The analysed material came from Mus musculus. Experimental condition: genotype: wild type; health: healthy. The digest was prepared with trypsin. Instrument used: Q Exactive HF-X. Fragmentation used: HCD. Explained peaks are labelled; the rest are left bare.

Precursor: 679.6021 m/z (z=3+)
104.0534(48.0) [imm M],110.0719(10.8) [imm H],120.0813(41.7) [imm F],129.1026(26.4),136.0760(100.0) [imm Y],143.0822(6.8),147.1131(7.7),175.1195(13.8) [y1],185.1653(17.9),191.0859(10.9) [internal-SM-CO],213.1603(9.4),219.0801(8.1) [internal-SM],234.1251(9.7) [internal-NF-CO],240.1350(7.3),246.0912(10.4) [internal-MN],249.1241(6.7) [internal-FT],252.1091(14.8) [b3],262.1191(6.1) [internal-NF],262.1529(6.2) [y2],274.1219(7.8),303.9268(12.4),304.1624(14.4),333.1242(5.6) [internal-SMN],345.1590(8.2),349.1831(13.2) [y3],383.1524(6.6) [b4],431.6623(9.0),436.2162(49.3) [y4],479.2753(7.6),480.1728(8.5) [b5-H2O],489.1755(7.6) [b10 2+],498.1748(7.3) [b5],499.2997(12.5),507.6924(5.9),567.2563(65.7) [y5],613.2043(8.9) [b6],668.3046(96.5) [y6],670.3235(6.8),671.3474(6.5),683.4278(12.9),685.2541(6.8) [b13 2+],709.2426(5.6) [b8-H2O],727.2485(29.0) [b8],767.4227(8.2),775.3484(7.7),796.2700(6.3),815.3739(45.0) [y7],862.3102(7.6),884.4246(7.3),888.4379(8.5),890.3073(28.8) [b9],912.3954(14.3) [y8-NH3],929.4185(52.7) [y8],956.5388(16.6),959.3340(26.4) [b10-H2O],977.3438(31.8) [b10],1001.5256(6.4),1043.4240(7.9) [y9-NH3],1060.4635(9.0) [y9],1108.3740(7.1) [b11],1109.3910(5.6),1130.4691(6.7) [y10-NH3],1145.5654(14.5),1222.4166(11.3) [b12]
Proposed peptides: {"GGHMDDGGYSMNFTMSSSR": "near certain"}
Elemental formula: C81H121N25O31S3
Matched intensity: 76%
From protein: RNA-binding motif protein, X chromosome (Rbmx, Q9WV02)
Position in protein: 126-144
Species: Mus musculus
Order not shown by the fragments: G1-H3